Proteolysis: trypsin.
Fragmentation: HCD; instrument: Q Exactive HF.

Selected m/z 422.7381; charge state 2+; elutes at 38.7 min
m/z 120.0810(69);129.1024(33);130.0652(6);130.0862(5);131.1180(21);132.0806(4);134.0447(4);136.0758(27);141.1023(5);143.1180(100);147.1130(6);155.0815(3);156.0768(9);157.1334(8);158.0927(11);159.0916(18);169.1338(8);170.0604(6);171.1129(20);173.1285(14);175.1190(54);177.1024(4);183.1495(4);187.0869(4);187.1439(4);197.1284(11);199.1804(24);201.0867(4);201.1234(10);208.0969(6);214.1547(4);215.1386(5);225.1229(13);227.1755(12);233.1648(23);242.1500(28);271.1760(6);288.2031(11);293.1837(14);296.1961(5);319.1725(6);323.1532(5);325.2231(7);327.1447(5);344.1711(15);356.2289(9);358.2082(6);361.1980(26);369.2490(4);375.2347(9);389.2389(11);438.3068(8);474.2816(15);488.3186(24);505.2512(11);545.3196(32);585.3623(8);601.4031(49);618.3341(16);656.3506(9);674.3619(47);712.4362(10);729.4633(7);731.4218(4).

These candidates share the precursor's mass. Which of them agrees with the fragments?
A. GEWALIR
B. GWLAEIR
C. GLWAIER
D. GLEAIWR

Option D, GLEAIWR. Matched fragment ions of the b and y series: 2 for A, 2 for B, 3 for C and 6 for D.

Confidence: 99%
Marked peaks: 143.1180 a_2 | 158.0927 y_1-NH3 | 159.0916 imm W | 171.1129 b_2 | 175.1190 y_1 | 344.1711 y_2-NH3 | 361.1980 y_2 | 474.2816 y_3 | 545.3196 y_4 | 656.3506 y_5-H2O | 674.3619 y_5